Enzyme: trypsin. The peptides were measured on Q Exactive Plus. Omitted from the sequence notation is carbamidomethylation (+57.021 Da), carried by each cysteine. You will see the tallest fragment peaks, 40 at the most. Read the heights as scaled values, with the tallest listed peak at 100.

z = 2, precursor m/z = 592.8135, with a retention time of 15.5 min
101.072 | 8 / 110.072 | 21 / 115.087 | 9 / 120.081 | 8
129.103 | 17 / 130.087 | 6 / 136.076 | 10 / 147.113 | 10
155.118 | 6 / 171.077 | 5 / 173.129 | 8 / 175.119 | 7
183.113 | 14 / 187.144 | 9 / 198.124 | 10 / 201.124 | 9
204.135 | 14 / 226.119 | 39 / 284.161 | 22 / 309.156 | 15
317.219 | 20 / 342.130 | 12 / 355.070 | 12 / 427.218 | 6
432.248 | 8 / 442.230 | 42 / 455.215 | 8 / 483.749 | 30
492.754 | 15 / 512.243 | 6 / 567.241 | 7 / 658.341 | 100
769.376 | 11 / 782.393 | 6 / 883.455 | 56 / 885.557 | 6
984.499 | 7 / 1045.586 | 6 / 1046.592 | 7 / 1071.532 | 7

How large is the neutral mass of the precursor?
Mass (neutral) 1183.612 Da, computed as (m/z − 1.00728) × 2.

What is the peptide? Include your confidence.
LSTPQPEDIGK
Probability correct: 99%

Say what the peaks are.
y6 at 658.341, y8 at 883.455, y8(2+) at 442.230, int. PQ at 226.119, y9-H2O(2+) at 483.749, b3-H2O at 284.161, y3 at 317.219, y1-H2O at 129.103, y9(2+) at 492.754, b2-H2O at 183.113, y2 at 204.135, int. PED at 342.130, y7-NH3 at 769.376, y1 at 147.113, int. PQ-CO at 198.124, b2 at 201.124, Imm-Q at 101.072, int. PEDI at 455.215, a2 at 173.129, y4 at 432.248, int. PQPED at 567.241, y9 at 984.499, y10 at 1071.532, y1-NH3 at 130.087

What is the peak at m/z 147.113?
The peak at m/z 147.113 is y1: the last residue (K), charge 1+.

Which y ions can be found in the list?
y1, y2, y3, y4, y6, y8, y9 and y10.

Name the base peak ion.
The peak at m/z 658.341 comes from y6, that is, the last 6 residues (PEDIGK), charge 1+.

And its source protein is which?
T-complex protein 1 subunit theta (PF3D7_0214000, O96220), residues 335 to 345.